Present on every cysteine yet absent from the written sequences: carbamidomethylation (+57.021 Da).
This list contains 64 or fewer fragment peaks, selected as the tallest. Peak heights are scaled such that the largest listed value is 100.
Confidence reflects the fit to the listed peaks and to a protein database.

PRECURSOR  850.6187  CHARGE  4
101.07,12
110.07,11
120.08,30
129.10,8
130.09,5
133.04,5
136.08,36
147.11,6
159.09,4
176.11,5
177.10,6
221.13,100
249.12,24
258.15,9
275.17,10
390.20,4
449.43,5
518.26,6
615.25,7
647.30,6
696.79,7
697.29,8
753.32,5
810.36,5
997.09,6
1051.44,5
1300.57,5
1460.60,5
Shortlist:
- TFYSCTTEGRQDGHLWCSTTSNYEQDQK, probability 0.90
Elemental formula: C142H207N41O53S2 | Calculated monoisotopic mass: 3398.4204 Da | Bonds covered: 9 of 27 | Measured neutral mass: 3398.446 Da | Order not fixed by the main ion series: T1-F2, Y3-W16, S18-N22
Labelled peaks: a2 at 221.13 | imm(Y) at 136.08 | imm(F) at 120.08 | b2 at 249.12 | imm(Q) at 101.07 | imm(H) at 110.07 | y2 at 275.17 | y2-17 at 258.15 | y1-18 at 129.10 | y5 at 647.30 | y1 at 147.11 | y4 at 518.26 | y11 at 1300.57 | y12 at 1460.60 | y6 at 810.36 | imm(C(cam)) at 133.04 | y1-17 at 130.09 | imm(W) at 159.09 | y3 at 390.20

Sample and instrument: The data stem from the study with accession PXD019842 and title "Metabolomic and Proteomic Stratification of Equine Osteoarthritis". Source species: Equus caballus. Conditions of this sample: material: synovial fluid; extract: ProteoMiner depleted. Digest: trypsin. The instrument was Q Exactive.